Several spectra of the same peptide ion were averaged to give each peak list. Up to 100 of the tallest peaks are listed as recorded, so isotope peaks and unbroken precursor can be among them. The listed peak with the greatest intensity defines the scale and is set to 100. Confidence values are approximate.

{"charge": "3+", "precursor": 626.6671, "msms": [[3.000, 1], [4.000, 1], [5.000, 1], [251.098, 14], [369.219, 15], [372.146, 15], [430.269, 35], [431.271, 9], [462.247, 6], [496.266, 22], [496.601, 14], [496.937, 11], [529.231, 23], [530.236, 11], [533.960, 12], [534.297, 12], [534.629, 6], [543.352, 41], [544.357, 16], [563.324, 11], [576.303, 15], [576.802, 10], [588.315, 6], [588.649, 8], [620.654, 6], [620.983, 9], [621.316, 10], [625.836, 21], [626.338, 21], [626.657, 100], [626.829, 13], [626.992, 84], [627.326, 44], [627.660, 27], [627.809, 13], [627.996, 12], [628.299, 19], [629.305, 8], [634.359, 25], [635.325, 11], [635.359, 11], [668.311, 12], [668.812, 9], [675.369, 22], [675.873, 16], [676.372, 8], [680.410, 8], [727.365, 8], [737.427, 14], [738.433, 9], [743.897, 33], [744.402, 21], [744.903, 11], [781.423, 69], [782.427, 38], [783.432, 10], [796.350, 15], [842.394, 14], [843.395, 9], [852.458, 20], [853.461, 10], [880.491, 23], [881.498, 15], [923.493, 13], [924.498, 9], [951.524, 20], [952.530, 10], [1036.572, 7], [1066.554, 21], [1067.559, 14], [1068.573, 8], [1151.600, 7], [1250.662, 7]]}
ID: DYIHVVDLADGHIAALR - very strong
Modifications: none; Formula: C84H132N24O25; Calculated monoisotopic mass: 1876.9795 Da; Order taken from the database: A14-R17
Peak identities: [(251.098, "a_2"), (369.219, "y_7^2+"), (430.269, "y_4"), (431.271, "y_4 iso1"), (462.247, "y_9^2+"), (496.266, "y_14^3+"), (496.601, "y_14^3+ iso1"), (496.937, "y_14^3+ iso2"), (529.231, "b_4"), (530.236, "b_4 iso1"), (533.960, "y_15^3+"), (534.297, "y_15^3+ iso1"), (534.629, "y_15^3+ iso2"), (543.352, "y_5"), (544.357, "y_5 iso1"), (576.303, "y_11^2+"), (576.802, "y_11^2+ iso1"), (588.315, "y_16^3+"), (588.649, "y_16^3+ iso1"), (620.654, "precursor-H2O^3+"), (620.983, "precursor-NH3^3+"), (621.316, "precursor-NH3^3+ iso1"), (626.657, "precursor^3+"), (626.992, "precursor^3+ iso1"), (627.326, "precursor^3+ iso2"), (627.660, "precursor^3+ iso3"), (628.299, "b_5"), (629.305, "b_5 iso1"), (668.311, "b_12^2+"), (668.812, "b_12^2+ iso1"), (675.369, "y_13^2+"), (675.873, "y_13^2+ iso1"), (676.372, "y_13^2+ iso2"), (680.410, "y_6"), (727.365, "b_6"), (737.427, "y_7"), (738.433, "y_7 iso1"), (743.897, "y_14^2+"), (744.402, "y_14^2+ iso1"), (744.903, "y_14^2+ iso2"), (842.394, "b_7"), (843.395, "b_7 iso1"), (852.458, "y_8"), (853.461, "y_8 iso1"), (923.493, "y_9"), (924.498, "y_9 iso1"), (1036.572, "y_10"), (1151.600, "y_11"), (1250.662, "y_12")]

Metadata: Organism(s): Zea mays. Peptides were fragmented with CID.